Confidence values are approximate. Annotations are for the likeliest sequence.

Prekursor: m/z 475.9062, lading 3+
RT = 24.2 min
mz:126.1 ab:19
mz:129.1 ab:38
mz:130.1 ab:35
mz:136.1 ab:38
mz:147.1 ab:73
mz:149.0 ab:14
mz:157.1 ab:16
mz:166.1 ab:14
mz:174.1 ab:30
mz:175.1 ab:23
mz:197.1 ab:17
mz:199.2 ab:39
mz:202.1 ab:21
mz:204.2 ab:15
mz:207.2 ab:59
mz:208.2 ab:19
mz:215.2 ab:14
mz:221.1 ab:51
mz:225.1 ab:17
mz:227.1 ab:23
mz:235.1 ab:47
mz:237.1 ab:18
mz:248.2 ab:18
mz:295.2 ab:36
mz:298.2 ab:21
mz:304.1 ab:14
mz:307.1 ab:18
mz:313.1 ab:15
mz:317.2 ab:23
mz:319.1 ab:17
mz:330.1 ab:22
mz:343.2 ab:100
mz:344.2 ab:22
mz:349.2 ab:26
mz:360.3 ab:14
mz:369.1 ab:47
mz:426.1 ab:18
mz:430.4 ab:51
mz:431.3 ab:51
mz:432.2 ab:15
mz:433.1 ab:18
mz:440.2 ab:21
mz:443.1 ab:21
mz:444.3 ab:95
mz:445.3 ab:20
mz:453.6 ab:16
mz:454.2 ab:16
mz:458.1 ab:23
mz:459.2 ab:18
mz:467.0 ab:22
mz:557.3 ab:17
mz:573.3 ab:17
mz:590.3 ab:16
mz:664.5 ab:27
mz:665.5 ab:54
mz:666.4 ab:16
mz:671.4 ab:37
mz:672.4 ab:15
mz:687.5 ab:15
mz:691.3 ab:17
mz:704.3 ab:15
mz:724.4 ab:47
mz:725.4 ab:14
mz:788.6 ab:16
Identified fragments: 147.1 y1 | 343.2 y3 | 444.3 y4 | 557.3 y5 | 671.4 y6 | 202.1 b2 | 349.2 b3 | 129.1 y1-H2O | 590.3 b6-H2O | 369.1 b7-H2O 2+ | 174.1 a2 | 445.3 y4 13C | 672.4 y6 13C
Peptide: NSFTTGM(ox)NITPVK (confidence 99%)
PTMs: oxidation on M7; Bond coverage: 7 of 12; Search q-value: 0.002; Taxon: Ruminiclostridium cellulolyticum

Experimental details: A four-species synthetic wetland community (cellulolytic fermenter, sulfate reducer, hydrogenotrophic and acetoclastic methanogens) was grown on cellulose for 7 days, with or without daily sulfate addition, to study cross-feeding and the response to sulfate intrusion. The enzyme used for digestion was trypsin. Instrument: LTQ Orbitrap Elite; fragmentation: HCD. Fragment m/z values are accurate only to about 0.5.